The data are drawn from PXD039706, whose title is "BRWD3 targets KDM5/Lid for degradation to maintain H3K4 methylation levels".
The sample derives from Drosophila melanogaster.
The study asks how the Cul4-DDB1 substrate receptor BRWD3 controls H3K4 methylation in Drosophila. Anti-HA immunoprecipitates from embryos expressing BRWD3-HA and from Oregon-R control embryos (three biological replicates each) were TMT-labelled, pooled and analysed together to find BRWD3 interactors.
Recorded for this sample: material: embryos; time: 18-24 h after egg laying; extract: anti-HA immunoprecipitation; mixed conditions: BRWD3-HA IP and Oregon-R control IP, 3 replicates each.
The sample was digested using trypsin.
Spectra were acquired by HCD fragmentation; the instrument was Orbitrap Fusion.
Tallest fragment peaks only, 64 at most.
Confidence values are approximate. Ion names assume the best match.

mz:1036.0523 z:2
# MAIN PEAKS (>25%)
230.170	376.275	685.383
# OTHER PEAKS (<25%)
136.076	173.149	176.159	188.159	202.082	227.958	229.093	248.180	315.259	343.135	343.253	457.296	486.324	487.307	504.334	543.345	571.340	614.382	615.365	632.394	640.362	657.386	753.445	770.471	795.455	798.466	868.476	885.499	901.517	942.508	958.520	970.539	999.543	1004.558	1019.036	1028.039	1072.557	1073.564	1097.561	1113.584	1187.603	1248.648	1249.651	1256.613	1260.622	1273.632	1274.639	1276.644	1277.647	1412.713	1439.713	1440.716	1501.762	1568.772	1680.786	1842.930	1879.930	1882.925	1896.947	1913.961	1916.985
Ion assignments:
136.076 imm. Y
202.082 internal SN
229.093 internal NN
230.170 intact tag
315.259 a1
343.135 internal NNN
343.253 b1
376.275 y1
457.296 b2
486.324 y2-H2O
487.307 y2-NH3
504.334 y2
543.345 a3
571.340 b3
614.382 y3-H2O
615.365 y3-NH3
632.394 y3
657.386 a4
685.383 b4
770.471 a5
795.455 y4
798.466 b5
868.476 b6-NH3
885.499 b6
958.520 y5
999.543 b7
1072.557 y6
1113.584 b8
1248.648 a9
1256.613 y8-NH3
1273.632 y8
1274.639 y8 13C
1276.644 b9
1277.647 b9 13C
1439.713 b10
1440.716 b10 13C
Rank 1: (tmt)-LNNNISNNYYQQK(tmt)
Match confidence: confident
Mods: a TMT 6/10/11-plex tag on the N-terminus and a TMT 6/10/11-plex tag on K13 | Calculated monoisotopic mass: 2070.0900 Da | Intensity explained: 77% | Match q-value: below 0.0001 | Protein's organism: Drosophila melanogaster | Observed mass: 2070.090 Da